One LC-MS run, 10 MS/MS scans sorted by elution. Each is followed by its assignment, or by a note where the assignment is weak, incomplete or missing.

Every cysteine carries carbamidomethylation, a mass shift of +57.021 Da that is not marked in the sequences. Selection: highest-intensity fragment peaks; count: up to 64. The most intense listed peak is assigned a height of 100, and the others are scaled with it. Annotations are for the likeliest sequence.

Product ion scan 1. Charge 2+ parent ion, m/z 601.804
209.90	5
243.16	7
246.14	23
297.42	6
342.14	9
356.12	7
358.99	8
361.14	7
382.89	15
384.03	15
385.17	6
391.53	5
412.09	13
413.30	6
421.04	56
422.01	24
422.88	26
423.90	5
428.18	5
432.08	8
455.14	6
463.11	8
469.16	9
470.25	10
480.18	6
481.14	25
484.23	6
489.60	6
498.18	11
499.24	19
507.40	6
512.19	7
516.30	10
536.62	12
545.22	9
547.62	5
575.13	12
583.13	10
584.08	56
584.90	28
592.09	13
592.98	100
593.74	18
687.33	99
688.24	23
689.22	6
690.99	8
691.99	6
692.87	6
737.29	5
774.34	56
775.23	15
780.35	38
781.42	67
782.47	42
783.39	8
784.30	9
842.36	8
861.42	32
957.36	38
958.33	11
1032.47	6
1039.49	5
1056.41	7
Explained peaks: 246.14: y2 +VK, 361.14: y3 +D, 432.08: y4 +A, 687.33: y7 +PSA, 774.34: y8 +S, 861.42: y9 +S, 1032.47: y11 +GN, 545.22: y12++ +G, 342.14: b4, 516.30: b6 +SS, 842.36: b10, 957.36: b11 +D, 1056.41: b12 +V, 412.09: b5-NH3, 498.18: b6-H2O, 499.24: b6-NH3, 1039.49: b12-NH3, 592.98: precursor-H2O++, 688.24: y7 iso1, 775.23: y8 iso1, 958.33: b11 iso1
Proposed peptide: LGGNSSPSAADVK
Reliability: 0.99
Other contenders: none close
Elemental formula: C49H83N15O20 | Theoretical neutral mass: 1201.5939 Da | Share of listed intensity explained: 45% | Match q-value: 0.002 | Cleavage: one end was not made by the enzyme

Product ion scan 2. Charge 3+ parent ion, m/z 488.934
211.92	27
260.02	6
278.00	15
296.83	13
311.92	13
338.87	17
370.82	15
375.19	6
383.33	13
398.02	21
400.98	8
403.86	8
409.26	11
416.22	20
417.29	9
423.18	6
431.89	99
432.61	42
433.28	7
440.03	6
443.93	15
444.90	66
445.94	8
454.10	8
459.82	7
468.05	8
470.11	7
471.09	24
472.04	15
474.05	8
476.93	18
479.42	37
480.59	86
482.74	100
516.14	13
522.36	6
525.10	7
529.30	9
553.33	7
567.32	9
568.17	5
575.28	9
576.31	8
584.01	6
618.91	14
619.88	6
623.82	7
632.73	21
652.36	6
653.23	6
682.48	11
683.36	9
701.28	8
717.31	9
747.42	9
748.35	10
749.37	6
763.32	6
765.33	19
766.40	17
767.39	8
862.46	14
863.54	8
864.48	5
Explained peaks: 416.22: y3 +LQR, 529.30: y4 +L, 632.73: y11++
Proposed peptide: VTGKDEGFTLLQR picked at isotope +1
Reliability: 0.55
Other contenders: none close

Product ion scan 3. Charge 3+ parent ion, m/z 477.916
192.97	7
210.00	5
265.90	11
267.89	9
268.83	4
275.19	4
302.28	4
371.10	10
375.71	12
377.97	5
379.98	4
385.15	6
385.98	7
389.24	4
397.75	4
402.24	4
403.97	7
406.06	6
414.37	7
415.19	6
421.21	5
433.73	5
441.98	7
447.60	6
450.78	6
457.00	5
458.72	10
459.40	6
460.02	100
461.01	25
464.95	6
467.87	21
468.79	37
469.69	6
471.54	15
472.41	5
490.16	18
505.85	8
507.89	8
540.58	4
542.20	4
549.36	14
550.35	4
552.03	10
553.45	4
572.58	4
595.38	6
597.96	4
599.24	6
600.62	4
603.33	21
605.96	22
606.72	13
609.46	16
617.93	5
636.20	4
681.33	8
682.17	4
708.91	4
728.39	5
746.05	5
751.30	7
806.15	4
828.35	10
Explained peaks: 275.19: y2 +QK, 389.24: y3 +N, 490.16: y4 +T, 603.33: y5 +I, 375.71: y6++ +F, 505.85: y8++ +PY, 549.36: y9++ +S, 605.96: y10++ +I, 421.21: b4, 681.33: b6 +PY, 828.35: b7 +F, 371.10: y3-H2O, 682.17: b6 iso1
Proposed peptide: GYISPYFITNQK picked at isotope +1
Reliability: 0.99
Other contenders: none close
Elemental formula: C68H99N15O19 | Theoretical neutral mass: 1429.7242 Da | Share of listed intensity explained: 23% | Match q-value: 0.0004

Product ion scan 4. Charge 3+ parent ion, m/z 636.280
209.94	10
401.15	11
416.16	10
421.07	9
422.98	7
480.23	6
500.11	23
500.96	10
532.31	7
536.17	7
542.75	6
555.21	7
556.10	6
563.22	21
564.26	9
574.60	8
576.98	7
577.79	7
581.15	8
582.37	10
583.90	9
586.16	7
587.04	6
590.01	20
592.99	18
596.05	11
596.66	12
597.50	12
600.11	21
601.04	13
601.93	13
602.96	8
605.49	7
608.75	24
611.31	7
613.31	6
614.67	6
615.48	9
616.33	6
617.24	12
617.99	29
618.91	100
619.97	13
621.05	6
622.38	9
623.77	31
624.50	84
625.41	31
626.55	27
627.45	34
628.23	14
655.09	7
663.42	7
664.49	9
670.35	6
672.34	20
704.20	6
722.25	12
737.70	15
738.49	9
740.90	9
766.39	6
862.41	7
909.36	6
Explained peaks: 416.16: y4, 563.22: y5 +F, 592.99: y10++, 722.25: b6, 672.34: b11++, 704.20: b6-H2O, 663.42: b11-H2O++, 564.26: y5 iso1
Proposed peptide: EFDNDTPYTIM(+15.99)FGPDK picked at isotope +1
Reliability: 0.60
Other contenders: none close

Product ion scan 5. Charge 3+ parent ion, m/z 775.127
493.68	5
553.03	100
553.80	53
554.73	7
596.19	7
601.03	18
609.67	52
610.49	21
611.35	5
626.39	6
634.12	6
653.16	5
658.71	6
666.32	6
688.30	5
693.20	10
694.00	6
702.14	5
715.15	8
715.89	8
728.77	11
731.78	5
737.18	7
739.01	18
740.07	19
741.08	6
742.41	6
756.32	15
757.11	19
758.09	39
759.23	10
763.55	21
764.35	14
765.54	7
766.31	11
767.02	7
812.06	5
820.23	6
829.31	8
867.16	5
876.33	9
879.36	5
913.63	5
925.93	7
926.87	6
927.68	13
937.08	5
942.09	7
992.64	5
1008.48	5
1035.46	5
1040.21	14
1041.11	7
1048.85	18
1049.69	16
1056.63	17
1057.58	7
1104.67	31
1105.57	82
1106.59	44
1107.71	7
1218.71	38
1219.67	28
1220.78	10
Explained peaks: no assignments
Proposed peptide: no confident match

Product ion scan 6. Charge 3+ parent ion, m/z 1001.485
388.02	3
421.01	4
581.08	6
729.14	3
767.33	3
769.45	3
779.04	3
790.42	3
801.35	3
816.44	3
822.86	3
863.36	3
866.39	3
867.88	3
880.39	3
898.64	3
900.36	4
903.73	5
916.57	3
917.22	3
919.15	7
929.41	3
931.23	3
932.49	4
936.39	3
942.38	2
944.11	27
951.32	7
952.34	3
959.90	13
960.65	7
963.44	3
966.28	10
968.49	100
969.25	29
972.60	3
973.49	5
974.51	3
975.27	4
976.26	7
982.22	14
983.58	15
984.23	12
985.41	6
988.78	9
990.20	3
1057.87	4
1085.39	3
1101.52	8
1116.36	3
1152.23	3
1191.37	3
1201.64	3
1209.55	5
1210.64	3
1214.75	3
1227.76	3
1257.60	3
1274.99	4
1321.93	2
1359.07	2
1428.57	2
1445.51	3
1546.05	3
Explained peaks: 1209.55: y11, 959.90: y17++, 1101.52: y20++ +PGE, 801.35: b8, 1210.64: y11 iso1
Proposed peptide: IDATAN(+0.98)DVPGEFDVQGYPTLYFVTPSGK
Reliability: 0.35
Other contenders: none close

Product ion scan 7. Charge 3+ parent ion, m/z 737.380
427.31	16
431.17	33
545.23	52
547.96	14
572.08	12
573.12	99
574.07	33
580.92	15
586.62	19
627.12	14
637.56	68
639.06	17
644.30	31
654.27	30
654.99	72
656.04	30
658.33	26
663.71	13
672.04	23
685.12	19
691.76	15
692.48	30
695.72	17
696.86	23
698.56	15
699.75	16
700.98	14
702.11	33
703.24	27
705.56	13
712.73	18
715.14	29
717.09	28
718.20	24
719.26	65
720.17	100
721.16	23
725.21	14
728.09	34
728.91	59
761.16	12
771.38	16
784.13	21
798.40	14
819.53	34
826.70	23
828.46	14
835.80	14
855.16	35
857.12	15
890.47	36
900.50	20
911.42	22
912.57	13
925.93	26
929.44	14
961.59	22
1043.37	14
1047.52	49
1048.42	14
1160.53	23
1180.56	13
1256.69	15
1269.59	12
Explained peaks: 431.17: y5, 573.12: y7 +AA, 644.30: y8 +A, 715.14: y9 +A, 828.46: y10 +L, 685.12: y15++, 857.12: y18++ +DND, 1269.59: b12, 691.76: b13++ +L, 784.13: b15++ +LA, 819.53: b16++ +A, 855.16: b17++ +A, 890.47: b18++ +A, 925.93: b19++ +A, 961.59: b20++ +A, 574.07: y7 iso1
Proposed peptide: LLGDVDNDDPSQLLAAAAAAAAK
Reliability: 0.90
Other contenders: none close
Elemental formula: C94H156N26O35 | Theoretical neutral mass: 2209.1226 Da | Share of listed intensity explained: 28% | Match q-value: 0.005 | Cleavage: one end was not made by the enzyme

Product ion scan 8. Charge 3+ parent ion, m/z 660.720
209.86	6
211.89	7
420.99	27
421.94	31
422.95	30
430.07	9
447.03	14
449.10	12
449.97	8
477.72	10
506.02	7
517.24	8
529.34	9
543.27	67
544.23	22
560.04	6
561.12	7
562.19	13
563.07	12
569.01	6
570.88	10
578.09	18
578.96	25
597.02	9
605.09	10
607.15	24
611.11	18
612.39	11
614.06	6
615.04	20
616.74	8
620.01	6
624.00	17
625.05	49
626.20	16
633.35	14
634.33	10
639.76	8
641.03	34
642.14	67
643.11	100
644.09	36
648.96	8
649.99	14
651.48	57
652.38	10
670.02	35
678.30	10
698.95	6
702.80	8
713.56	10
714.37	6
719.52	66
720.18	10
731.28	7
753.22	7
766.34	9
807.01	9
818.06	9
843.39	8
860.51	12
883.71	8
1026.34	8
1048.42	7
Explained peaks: 543.27: y5, 642.14: y6 +V, 477.72: y9++ +IQA, 578.09: y11++ +SI, 611.11: b6, 1026.34: b10, 670.02: b13++ +IQA, 719.52: b14++ +V, 561.12: b11-H2O++, 625.05: b12-H2O++ or y6-NH3, 544.23: y5 iso1
Proposed peptide: IGVVELSQSIIQAVPLSAR
Reliability: 0.80
Other contenders: none close

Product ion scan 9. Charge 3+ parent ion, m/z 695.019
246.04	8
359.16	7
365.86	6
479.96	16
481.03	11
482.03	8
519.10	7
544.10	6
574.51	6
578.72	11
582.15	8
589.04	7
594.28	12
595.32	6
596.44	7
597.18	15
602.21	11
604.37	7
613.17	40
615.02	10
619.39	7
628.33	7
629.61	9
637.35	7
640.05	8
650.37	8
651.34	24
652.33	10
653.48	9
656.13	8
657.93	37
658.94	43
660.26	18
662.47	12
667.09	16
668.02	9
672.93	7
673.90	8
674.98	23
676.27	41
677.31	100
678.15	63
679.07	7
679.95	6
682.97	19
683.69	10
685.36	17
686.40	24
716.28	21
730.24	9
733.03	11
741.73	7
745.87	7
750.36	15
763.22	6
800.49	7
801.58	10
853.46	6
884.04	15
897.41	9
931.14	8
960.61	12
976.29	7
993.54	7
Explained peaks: 594.28: y5, 651.34: y6 +G, 750.36: y7 +V, 993.54: y10 +GSV, 683.69: y13++ +EMI, 246.04: b2 +NM, 359.16: b3 +I, 716.28: b6 +IM(+15.99)P, 976.29: b8 +EM, 667.09: b12++, 801.58: b15++ +VGI, 674.98: y13-H2O++, 853.46: y16-H2O++, 602.21: b5-NH3, 657.93: b12-H2O++, 595.32: y5 iso1, 652.33: y6 iso1
Proposed peptide: NMIIM(+15.99)PEMIGSVVGIYNGK picked at isotope +1
Reliability: 0.55
Other contenders: NMIIMPEM(+15.99)IGSVVGIYNGK picked at isotope +1 (prob. 0.30)
The fragments leave the site open.

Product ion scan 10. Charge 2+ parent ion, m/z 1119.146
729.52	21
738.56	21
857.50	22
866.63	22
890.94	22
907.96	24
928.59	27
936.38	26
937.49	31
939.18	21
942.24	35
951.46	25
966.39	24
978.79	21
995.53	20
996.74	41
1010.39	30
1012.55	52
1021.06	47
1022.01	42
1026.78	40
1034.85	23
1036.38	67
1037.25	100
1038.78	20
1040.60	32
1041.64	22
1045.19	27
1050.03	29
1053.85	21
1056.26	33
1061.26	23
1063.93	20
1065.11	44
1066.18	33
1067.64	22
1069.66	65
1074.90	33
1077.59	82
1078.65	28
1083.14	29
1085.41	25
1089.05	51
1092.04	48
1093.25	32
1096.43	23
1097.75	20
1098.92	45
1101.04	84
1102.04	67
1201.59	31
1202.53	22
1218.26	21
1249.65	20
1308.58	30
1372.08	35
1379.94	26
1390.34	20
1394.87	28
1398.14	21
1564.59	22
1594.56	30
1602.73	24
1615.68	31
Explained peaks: 857.50: y8, 928.59: y9 +A, 1201.59: y12 +SGE, 1615.68: y16, 1034.85: y20++, 1083.14: y21++ +P, 936.38: b9, 1308.58: b13, 1202.53: y12 iso1
Proposed peptide: APLLIIAEDVSGEALATLVVNK picked at isotope +1
Reliability: 0.45
Other contenders: none close

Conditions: Cleaved with trypsin. The spectra were recorded with CID fragmentation. Expect fragment mass errors of up to 0.5 m/z.